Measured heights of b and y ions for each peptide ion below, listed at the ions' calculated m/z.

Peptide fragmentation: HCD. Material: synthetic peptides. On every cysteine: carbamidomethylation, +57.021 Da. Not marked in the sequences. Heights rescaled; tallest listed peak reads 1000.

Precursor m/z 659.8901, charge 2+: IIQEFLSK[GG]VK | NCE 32
	147.113 (180) y1+
	227.175 (410) b2+
	246.181 (100) y2+
	355.234 (250) b3+
	418.255 (40) y6++
	484.277 (150) b4+
	488.319 (280) y3+
	546.806 (100) y8++
	575.351 (910) y4+
	603.348 (90) y9++
	631.345 (80) b5+
	688.435 (630) y5+
	744.429 (30) b6+
	835.504 (860) y6+
	964.546 (960) y7+
	1092.605 (1000) y8+
	1205.689 (100) y9+

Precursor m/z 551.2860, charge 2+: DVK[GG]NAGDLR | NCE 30
	175.119 (80) y1+
	215.103 (100) b2+
	288.203 (790) y2+
	403.230 (40) y3+
	444.238 (820) y7++
	457.241 (370) b3+
	460.251 (300) y4+
	493.773 (130) y8++
	531.289 (380) y5+
	571.283 (30) b4+
	642.321 (40) b5+
	645.331 (1000) y6+
	699.342 (10) b6+
	814.369 (40) b7+
	887.469 (350) y7+

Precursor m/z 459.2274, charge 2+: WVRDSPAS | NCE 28
	106.050 (550) y1+
	274.140 (100) y3+
	322.661 (160) b5++
	371.188 (740) b6++
	406.706 (90) b7++
	557.283 (60) b4+
	632.300 (210) y6+
	644.315 (1000) b5+
	731.368 (270) y7+
	812.405 (780) b7+

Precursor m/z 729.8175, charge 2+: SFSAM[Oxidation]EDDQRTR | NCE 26
	175.119 (177) y1+
	235.108 (76) b2+
	276.167 (76) y2+
	460.215 (51) y7++
	560.326 (1000) y4+
	569.251 (63) y9++
	612.767 (215) y10++
	675.353 (494) y5+
	784.282 (228) b7+
	790.380 (76) y6+
	899.309 (342) b8+
	1284.516 (63) b11+

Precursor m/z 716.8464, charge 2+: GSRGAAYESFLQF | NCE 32
	166.086 (260) y1+
	294.145 (300) y2+
	301.162 (50) b3+
	332.164 (30) b7++
	396.685 (60) b8++
	407.229 (50) y3+
	429.220 (50) b5+
	440.201 (140) b9++
	500.258 (130) b6+
	513.736 (50) b10++
	570.278 (10) b11++
	663.321 (160) b7+
	792.363 (350) b8+
	879.396 (510) b9+
	1026.464 (1000) b10+
	1139.548 (630) b11+
	1267.607 (60) b12+

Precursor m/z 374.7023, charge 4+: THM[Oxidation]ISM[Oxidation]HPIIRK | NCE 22
	147.113 (50) y1+
	193.578 (40) b3++
	239.114 (290) b2+
	293.636 (200) b5++
	303.214 (30) y2+
	313.721 (640) y5++
	333.192 (70) y8+++
	382.250 (280) y6++
	386.149 (250) b3+
	416.298 (170) y3+
	419.898 (60) y10+++
	435.683 (60) b7++
	450.565 (100) b11+++
	455.768 (630) y7++
	465.585 (190) y11+++
	499.284 (1000) y8++
	529.382 (70) y4+
	540.752 (40) b9++
	555.826 (80) y9++
	626.435 (410) y5+
	733.301 (30) b6+
	763.494 (30) y6+

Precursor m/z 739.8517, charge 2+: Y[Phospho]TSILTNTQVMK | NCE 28
	147.113 (100) y1+
	278.153 (70) y2+
	345.085 (340) b2+
	377.222 (50) y3+
	432.117 (180) b3+
	505.280 (30) y4+
	545.201 (60) b4+
	606.328 (30) y5+
	658.285 (20) b5+
	720.371 (180) y6+
	821.419 (730) y7+
	934.503 (1000) y8+
	1047.587 (200) y9+
	1134.619 (380) y10+

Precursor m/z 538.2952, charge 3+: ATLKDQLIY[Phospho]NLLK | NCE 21
	147.113 (40) y1+
	173.092 (180) b2+
	329.182 (40) b6++
	385.724 (100) b7++
	422.222 (180) y6++
	442.266 (70) b8++
	478.764 (80) y7++
	487.324 (30) y4+
	657.357 (280) b6+
	664.355 (160) y10++
	677.344 (30) b11++
	720.897 (1000) y11++
	730.354 (530) y5+
	733.886 (10) b12++
	770.441 (380) b7+
	771.421 (310) y12++
	843.438 (300) y6+
	956.522 (30) y7+